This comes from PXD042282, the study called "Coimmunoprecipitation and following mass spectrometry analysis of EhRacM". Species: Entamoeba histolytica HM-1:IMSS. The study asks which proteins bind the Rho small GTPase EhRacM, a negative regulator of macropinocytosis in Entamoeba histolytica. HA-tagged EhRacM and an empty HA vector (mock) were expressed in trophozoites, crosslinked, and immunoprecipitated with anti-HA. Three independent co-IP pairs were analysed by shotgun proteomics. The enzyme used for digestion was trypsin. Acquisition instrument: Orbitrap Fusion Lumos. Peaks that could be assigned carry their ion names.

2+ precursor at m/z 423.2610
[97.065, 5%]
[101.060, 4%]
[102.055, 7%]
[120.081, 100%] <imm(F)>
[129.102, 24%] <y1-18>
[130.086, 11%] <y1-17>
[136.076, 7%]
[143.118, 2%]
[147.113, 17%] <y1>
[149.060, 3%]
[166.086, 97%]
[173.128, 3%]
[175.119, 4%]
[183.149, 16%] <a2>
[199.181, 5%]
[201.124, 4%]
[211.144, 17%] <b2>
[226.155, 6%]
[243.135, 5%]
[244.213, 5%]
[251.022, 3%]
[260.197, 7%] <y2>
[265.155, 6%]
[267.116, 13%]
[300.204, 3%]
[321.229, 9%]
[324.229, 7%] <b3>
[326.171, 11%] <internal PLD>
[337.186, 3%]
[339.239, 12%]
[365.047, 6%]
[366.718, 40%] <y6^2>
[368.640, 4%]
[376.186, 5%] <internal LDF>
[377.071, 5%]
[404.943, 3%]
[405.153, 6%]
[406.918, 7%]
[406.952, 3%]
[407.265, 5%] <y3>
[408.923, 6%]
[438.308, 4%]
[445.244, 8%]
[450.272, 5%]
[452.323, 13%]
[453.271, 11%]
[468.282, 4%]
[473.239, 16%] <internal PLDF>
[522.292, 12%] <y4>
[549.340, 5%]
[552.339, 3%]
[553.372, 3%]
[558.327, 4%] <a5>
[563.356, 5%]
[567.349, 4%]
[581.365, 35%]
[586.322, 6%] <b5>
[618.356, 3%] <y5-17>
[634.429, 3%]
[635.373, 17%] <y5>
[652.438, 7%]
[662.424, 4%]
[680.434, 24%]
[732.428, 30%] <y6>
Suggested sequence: IPLDFIK
Est. probability: 99%
Modifications: none; Precursor mass error: +1.9 ppm; Protein match: TFIID subunit, putative (EHI_091460, C4M9D5); Position in protein: 6-12